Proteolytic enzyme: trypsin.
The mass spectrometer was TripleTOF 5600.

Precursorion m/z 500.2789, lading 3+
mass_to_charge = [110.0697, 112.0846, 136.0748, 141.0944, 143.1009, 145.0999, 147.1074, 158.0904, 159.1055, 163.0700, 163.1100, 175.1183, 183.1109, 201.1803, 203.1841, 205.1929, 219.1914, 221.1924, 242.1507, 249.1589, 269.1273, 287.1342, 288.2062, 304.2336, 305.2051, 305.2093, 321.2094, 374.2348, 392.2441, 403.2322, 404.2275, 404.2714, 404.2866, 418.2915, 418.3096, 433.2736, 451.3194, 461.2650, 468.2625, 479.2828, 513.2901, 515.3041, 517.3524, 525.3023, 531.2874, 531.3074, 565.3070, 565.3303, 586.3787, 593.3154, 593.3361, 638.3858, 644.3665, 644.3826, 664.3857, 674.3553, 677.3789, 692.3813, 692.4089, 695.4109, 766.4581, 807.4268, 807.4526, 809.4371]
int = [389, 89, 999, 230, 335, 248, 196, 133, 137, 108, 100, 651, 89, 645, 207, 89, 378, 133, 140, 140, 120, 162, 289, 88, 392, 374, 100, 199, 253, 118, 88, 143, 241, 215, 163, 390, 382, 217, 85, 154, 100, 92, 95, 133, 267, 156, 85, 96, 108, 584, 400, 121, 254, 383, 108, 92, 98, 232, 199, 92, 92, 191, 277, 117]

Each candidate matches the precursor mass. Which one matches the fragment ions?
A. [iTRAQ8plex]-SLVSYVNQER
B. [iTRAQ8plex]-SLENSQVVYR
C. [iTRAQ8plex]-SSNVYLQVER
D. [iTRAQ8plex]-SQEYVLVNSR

Select C ([iTRAQ8plex]-SSNVYLQVER).

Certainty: very high, 99%
Assigned peaks:
mz,ion
136.0748,immonium Y
158.0904,y1-NH3
175.1183,y1
287.1342,y2-NH3
305.2093,tag ion
392.2441,b1
403.2322,y3
404.2275,y6++
461.2650,b2-H2O
479.2828,b2
531.2874,y4
565.3303,a3
593.3154,b3
644.3665,y5
692.3813,b4
807.4268,y6